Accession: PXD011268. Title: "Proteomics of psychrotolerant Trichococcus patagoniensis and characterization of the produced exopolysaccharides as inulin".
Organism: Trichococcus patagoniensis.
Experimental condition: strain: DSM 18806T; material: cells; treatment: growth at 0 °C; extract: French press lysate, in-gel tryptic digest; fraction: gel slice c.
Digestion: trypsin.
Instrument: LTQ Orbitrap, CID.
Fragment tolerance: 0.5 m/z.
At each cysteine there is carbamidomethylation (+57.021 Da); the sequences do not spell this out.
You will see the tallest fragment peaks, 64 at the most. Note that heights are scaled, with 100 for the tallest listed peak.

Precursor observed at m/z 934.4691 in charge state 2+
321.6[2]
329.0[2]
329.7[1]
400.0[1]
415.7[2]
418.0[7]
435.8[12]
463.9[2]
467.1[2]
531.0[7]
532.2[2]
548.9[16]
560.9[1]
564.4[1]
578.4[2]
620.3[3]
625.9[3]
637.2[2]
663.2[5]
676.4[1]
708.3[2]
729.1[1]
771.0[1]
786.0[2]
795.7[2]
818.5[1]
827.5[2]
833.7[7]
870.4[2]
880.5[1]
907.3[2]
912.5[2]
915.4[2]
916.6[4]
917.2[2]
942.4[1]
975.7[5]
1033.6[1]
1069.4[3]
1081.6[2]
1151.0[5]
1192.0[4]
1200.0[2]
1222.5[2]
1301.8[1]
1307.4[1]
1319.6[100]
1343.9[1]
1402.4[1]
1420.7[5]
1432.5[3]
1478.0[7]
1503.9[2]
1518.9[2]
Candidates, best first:
* NSYAIPATNFIDLDSAR [99%]
Modifications: none
Molecular formula: C82H126N22O28
Mass error: +6.7 ppm
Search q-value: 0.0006
Measured neutral mass: 1866.924 Da
Labelled peaks: y12 = 1319.6, b5 = 548.9, b4 = 435.8, b4-H2O = 418.0, b5-H2O = 531.0, y15(2+) = 833.7, b13 = 1420.7, y13 = 1432.5